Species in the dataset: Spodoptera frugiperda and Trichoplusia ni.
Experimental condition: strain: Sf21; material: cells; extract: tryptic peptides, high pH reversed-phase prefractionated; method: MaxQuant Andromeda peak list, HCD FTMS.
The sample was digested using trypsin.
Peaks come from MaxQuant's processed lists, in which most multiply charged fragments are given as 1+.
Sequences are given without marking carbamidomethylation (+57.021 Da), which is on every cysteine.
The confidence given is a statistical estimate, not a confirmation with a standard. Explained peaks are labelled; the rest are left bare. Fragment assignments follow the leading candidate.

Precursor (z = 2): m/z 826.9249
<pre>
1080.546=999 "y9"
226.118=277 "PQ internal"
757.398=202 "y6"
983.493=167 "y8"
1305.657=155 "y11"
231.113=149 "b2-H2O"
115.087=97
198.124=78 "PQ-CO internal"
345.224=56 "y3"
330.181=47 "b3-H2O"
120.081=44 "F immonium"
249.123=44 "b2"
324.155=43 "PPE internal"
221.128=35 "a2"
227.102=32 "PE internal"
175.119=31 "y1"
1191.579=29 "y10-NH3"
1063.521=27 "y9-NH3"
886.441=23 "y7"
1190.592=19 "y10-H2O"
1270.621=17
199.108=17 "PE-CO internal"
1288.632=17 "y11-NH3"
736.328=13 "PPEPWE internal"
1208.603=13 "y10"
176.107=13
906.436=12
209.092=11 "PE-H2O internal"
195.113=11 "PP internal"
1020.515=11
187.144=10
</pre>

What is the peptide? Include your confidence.
FTVPQPPEPWEGIR
Posterior probability: 99%
Close rivals: none in contention

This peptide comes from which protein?
Carboxylic ester hydrolase (A0A5Q0TZ03, Spodoptera frugiperda), residues 44 to 57.